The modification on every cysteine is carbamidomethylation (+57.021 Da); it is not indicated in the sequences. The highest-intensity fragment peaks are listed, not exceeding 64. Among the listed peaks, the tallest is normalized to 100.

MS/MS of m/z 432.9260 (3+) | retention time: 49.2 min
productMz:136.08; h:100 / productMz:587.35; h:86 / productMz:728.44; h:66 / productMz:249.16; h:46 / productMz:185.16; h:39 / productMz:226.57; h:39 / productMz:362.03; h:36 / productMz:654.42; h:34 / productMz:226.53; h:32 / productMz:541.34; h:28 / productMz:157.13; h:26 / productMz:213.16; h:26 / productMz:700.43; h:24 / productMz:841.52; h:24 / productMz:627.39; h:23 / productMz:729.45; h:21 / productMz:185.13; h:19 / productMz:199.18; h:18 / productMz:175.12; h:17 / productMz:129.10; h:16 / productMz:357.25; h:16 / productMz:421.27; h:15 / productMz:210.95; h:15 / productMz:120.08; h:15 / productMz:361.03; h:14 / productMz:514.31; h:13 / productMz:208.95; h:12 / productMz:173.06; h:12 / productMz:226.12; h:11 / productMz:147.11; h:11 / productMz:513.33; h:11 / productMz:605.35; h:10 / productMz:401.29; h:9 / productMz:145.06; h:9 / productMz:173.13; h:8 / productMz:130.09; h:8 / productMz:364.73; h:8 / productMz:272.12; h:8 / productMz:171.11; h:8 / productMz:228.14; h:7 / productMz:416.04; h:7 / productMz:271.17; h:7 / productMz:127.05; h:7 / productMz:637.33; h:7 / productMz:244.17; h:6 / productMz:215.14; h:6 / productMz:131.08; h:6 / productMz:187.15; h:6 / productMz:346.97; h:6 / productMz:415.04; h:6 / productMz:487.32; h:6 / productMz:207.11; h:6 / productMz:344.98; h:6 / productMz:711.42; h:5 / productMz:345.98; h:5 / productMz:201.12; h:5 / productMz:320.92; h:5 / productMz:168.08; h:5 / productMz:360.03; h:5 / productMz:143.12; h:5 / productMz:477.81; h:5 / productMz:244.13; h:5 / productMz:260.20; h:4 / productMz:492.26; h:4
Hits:
- DGVALITLNRPK - 99%
Calculated monoisotopic mass: 1295.7561 Da; Precursor mass error: +0.0 ppm; Bonds covered: 9 of 11; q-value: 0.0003; Order not shown by the fragments: D1-G2, N9-R10
Labelled peaks:
* 129.10 = y1-18
* 130.09 = y1-17
* 145.06 = a2
* 147.11 = y1
* 173.06 = b2
* 228.14 = int(GVA)
* 244.13 = a3
* 244.17 = y2
* 272.12 = b3
* 364.73 = y6(2+)
* 421.27 = y7(2+)
* 477.81 = y8(2+)
* 513.33 = y9(2+)
* 514.31 = y4
* 627.39 = y5
* 711.42 = y6-17
* 728.44 = y6
* 841.52 = y7

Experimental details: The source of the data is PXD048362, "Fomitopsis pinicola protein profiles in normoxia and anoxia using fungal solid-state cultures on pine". This one is from Fomitopsis pinicola. Enzyme used for proteolysis: trypsin. Mass spectrometer: Orbitrap Exploris 480.